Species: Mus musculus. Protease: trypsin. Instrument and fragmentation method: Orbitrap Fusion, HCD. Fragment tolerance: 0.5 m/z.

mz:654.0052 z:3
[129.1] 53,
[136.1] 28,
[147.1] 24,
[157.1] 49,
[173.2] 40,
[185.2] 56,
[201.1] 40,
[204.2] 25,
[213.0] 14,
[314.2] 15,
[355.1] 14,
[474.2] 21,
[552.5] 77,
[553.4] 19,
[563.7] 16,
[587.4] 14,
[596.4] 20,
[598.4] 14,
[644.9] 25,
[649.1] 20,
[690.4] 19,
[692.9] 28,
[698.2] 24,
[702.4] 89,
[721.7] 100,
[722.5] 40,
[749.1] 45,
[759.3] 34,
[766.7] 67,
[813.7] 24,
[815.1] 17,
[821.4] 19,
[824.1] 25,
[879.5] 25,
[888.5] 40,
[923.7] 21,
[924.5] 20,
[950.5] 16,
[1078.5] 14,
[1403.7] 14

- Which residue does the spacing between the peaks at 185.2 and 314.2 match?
  The gap amounts to 129.0; the matching residue is glutamate (E) at residue mass 129.0.

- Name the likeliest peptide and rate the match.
  LAEENPDLQEAYIAKQK
Est. probability: 99%

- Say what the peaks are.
  y1	147.1
y4	474.2
y5	587.4
y7	821.4
y8	950.5
y9	1078.5
y10(2+)	596.4
y12	1403.7
y12(2+)	702.4
y13(2+)	759.3
y14(2+)	824.1
y15(2+)	888.5
y16(2+)	923.7
b2	185.2
b3	314.2
y1-H2O	129.1
y11-H2O(2+)	644.9
y14-H2O(2+)	815.1
y15-H2O(2+)	879.5
a2	157.1
imm(Y)	136.1

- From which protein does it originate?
  Ganglioside-induced differentiation-associated protein 1 (Gdap1, O88741), residues 174 to 190.